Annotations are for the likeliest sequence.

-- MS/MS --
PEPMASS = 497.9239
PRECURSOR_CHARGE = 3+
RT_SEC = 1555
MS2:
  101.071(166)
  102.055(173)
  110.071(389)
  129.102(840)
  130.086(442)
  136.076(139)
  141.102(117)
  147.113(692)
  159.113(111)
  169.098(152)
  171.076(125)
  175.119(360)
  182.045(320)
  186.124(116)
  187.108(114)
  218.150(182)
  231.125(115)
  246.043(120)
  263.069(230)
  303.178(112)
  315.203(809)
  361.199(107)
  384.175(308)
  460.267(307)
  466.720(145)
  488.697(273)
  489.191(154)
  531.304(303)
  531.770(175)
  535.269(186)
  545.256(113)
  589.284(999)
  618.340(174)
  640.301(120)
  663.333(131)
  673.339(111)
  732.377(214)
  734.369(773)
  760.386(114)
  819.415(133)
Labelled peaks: y1-H2O (129.102) | y1-NH3 (130.086) | internal PA-CO (141.102) | y1 (147.113) | internal PA (169.098) | y2 (218.150) | y3 (315.203) | b3 (361.199) | b4 (460.267) | b5 (531.304) | b10²⁺ (531.770) | y5 (545.256) | b11²⁺ (589.284) | b6 (618.340) | b7 (732.377) | y7 (760.386) | b8 (819.415)
Proposed peptide: RGFVASNSKDDPAK (confident, 99%)
Chemical formula: C63H102N20O22 | Precursor mass error: +1.4 ppm | Intensity explained: 55% | Bond coverage: 11 of 13 | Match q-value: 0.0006 | Observed mass: 1490.750 Da

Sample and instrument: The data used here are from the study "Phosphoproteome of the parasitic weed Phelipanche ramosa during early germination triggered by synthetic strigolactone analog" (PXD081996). Phenol protein extraction with phosphatase inhibitors, SP3 trypsin digestion, TiO2 phosphopeptide enrichment; nanoLC (PepMap Neo C18, 120 min gradient) on Orbitrap Exploris 240, data-dependent HCD, label-free. Sample conditions: organism: Phelipanche ramosa; material: seeds. Digestion was done with trypsin. Spectra from Orbitrap Exploris 240, fragmentation method HCD.